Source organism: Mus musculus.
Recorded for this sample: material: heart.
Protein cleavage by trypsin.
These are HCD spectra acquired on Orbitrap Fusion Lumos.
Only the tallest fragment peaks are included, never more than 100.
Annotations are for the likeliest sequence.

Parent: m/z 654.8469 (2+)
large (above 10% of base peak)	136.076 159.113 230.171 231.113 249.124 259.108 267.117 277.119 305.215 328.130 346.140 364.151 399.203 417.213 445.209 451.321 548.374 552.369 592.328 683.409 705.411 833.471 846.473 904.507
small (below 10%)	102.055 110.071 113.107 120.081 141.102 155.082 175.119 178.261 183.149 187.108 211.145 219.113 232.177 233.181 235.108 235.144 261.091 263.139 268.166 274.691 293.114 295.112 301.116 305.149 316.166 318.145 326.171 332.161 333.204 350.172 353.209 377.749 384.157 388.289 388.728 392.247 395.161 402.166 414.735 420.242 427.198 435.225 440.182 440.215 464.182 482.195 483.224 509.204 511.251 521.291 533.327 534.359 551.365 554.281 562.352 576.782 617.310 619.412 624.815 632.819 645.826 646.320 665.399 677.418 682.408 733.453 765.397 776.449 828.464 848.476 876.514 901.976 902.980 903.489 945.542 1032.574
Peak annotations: [(451.321, "y1+"), (552.369, "y2+"), (683.409, "y3+"), (846.473, "y4+"), (945.542, "y5+"), (1032.574, "y6+"), (277.119, "b2+"), (364.151, "b3+"), (534.359, "y2-H2O+"), (665.399, "y3-H2O+"), (828.464, "y4-H2O+"), (414.735, "y4-H2O++"), (259.108, "b2-H2O+"), (346.140, "b3-H2O+"), (445.209, "b4-H2O+"), (102.055, "a1+"), (249.124, "a2+"), (159.113, "SV-CO internal"), (187.108, "SV internal"), (235.108, "FS internal"), (235.144, "VY-CO internal"), (263.139, "VY internal"), (267.117, "YM-CO internal"), (295.112, "YM internal"), (332.161, "SVY-H2O internal"), (350.172, "SVY internal"), (120.081, "immonium F"), (136.076, "immonium Y"), (305.215, "cleaved tag")]
Proposed sequence: EFSVYMTK(tmtpro) (confidence 0.99)
Monoisotopic mass: 1307.6756 Da
Precursor error: +2.8 ppm
Intensity explained: 59%
Bonds covered: 6 of 7
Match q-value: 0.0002
Protein match: Aspartate aminotransferase, mitochondrial (Got2, P05202)
Organism: Mus musculus
Observed mass: 1307.679 Da